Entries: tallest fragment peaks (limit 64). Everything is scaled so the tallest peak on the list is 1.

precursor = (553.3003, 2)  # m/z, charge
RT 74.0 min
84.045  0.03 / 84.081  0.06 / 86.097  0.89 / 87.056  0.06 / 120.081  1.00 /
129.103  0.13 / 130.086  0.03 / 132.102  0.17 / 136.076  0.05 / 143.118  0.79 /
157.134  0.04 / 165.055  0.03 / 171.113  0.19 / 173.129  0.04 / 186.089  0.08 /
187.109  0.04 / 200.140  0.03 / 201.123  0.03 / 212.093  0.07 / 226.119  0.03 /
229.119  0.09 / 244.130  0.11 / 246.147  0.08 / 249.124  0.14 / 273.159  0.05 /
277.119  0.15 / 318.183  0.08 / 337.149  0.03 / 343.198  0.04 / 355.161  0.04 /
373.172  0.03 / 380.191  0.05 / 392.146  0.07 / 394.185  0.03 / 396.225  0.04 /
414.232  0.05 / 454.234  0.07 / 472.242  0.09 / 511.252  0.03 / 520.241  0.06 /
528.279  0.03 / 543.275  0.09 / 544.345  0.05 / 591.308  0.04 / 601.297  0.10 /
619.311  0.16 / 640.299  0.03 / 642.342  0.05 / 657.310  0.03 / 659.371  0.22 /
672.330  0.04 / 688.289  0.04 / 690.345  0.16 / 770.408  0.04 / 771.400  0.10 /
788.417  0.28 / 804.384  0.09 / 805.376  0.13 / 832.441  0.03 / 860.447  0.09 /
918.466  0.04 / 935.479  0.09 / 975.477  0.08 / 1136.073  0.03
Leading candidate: GLFEDKVANI (very strong, 99%)
PTMs: none | Calculated mass: 1104.5815 Da | Mass error: +4.1 ppm | Explained intensity: 76% | Bond coverage: 7 of 9 | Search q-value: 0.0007 | From protein: Dolichyl pyrophosphate Man9GlcNAc2 alpha-1,3-glucosyltransferase (ALG6, Q9Y672) | Residues: 269-278 | Taxon: Homo sapiens | Stretches of unproven order: G1-L2, V7-A8
Peak identities: 132.102 [y(1)]; 246.147 [y(2)]; 544.345 [y(5)]; 659.371 [y(6)]; 788.417 [y(7)]; 935.479 [y(8)]; 171.113 [b(2)]; 318.183 [b(3)]; 690.345 [b(6)]; 860.447 [b(8)]; 229.119 [y(2)-NH3]; 642.342 [y(6)-NH3]; 770.408 [y(7)-H2O]; 918.466 [y(8)-NH3]; 672.330 [b(6)-H2O]; 771.400 [b(7)-H2O]; 143.118 [a(2)]; 186.089 [internal AN]; 244.130 [internal DK]; 249.124 [internal FE-CO]; 277.119 [internal FE]; 343.198 [internal DKV]; 355.161 [internal EDK-H2O]; 373.172 [internal EDK]; 392.146 [internal FED]; 414.232 [internal DKVA]; 472.242 [internal EDKV]; 520.241 [internal FEDK]; 84.045 [immonium E-H2O]; 84.081 [immonium K-NH3]; 86.097 [immonium L/I]; 87.056 [immonium N]; 120.081 [immonium F]

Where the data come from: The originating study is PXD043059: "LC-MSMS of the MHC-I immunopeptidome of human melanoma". Sample source (organism): Homo sapiens. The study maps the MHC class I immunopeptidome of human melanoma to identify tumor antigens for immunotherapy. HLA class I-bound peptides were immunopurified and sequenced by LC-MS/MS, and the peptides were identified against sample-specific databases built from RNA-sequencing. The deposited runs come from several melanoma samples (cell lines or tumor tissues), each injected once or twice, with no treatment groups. Sample conditions: extract: MHC class I immunoprecipitated peptides. Which protease was used? None; the peptides were measured undigested. MS used: orbitrap.